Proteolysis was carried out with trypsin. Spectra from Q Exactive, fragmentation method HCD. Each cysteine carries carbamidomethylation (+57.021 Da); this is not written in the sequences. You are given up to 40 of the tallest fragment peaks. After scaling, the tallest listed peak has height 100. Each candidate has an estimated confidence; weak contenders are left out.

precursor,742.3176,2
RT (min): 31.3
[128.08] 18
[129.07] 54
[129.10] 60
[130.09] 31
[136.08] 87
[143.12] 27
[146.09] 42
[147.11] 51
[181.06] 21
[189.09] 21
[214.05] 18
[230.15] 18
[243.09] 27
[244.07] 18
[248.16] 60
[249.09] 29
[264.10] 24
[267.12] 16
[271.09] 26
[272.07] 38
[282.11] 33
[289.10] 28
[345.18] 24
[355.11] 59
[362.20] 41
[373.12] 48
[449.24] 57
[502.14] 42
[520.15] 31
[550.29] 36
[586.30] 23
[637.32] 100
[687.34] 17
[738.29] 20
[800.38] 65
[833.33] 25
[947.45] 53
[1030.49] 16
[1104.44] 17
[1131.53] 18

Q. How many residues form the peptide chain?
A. 12 residues.

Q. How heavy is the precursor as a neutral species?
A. 1482.621 Da. Working: subtract the proton mass 1.00728 from the m/z, then multiply by 2.

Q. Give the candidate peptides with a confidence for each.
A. QCTM(+15.99)FYSTSNTK (99%)

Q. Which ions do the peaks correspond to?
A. 637.32: y6, 136.08: immonium Y, 800.38: y7, 248.16: y2, 129.10: y1-H2O, 449.24: y4, 947.45: y8, 147.11: y1, 373.12: b3-NH3, 362.20: y3, 272.07: b2-NH3, 550.29: y5, 520.15: b4-NH3, 130.09: y1-NH3, 249.09: internal-TM(+15.99), 289.10: b2, 271.09: b2-H2O, 345.18: y3-NH3, 189.09: internal-ST, 230.15: y2-H2O, 1131.53: y10-CH4SO, 1030.49: y9-CH4SO

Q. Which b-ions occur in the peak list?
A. b2.

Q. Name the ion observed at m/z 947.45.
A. You are looking at y8 at m/z 947.45, which corresponds to the last 8 residues (FYSTSNTK), charge 1+.